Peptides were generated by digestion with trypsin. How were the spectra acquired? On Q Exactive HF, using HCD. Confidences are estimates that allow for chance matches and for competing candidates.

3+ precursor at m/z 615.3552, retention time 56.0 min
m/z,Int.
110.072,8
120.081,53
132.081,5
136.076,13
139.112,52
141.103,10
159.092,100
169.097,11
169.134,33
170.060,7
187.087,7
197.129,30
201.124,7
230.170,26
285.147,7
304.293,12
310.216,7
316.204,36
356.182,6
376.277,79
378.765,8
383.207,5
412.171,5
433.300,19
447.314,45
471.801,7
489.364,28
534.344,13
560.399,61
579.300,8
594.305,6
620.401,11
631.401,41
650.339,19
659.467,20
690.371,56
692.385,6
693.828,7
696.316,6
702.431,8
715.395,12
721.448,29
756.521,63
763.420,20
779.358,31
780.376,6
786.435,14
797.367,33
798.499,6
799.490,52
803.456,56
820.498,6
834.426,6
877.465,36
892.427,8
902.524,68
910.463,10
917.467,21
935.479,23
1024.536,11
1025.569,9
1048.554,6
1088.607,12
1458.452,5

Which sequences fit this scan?
* (tmt)-SFDALNFVTMLK(tmt) - 0.99

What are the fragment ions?
y1 (376.277); y2 (489.364); y3 (620.401); y4 (721.448); b3 (579.300); b4 (650.339); b5 (763.420); b6 (877.465); b7 (1024.536); imm(F) (120.081); intact tag (230.170)
Probably co-isolated: (tmt)-MLTDIVWPVIAK(tmt)/3 at m/z 615.38, with y2 (447.314); y3 (560.399); y4 (659.467); b4 (690.371); y5 (756.521); b5 (803.456); b6 (902.524); b7 (1088.607)